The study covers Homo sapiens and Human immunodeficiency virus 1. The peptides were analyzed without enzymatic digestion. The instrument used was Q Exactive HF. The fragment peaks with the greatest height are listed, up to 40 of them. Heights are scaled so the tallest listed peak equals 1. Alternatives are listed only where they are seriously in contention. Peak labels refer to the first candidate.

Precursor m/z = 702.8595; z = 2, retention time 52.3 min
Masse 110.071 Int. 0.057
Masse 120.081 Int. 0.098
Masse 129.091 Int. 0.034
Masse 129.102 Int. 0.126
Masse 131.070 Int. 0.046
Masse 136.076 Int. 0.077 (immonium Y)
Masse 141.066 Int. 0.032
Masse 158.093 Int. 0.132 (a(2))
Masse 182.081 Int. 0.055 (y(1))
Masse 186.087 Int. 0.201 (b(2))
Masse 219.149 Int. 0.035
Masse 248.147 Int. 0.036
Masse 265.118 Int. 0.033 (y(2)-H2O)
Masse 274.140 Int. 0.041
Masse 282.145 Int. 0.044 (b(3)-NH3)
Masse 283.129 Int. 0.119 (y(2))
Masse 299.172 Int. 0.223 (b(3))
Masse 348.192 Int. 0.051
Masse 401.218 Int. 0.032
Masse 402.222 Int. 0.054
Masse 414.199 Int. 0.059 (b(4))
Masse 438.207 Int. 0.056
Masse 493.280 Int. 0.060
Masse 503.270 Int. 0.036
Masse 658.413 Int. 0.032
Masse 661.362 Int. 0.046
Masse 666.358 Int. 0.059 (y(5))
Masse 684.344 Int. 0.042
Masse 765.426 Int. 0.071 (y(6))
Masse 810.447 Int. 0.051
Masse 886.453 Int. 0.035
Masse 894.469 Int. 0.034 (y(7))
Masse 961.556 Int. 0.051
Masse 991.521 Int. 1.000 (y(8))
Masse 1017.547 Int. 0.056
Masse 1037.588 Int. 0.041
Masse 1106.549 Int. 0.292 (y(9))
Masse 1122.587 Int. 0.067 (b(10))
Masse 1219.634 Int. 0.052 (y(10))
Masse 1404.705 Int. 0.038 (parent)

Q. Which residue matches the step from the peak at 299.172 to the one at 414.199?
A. The two peaks differ by 115.027; this matches aspartate (D), residue mass 115.027.

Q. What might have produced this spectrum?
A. NAIDPEVQRVTY, high

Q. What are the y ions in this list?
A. y1, y2, y5, y6, y7, y8, y9 and y10.

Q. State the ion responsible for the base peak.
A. The annotation at m/z 991.521 is y(8), which stands for the last 8 residues (PEVQRVTY), charge 1+.

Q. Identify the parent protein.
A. Testin (TES, Q9UGI8, Homo sapiens), residues 366 to 377.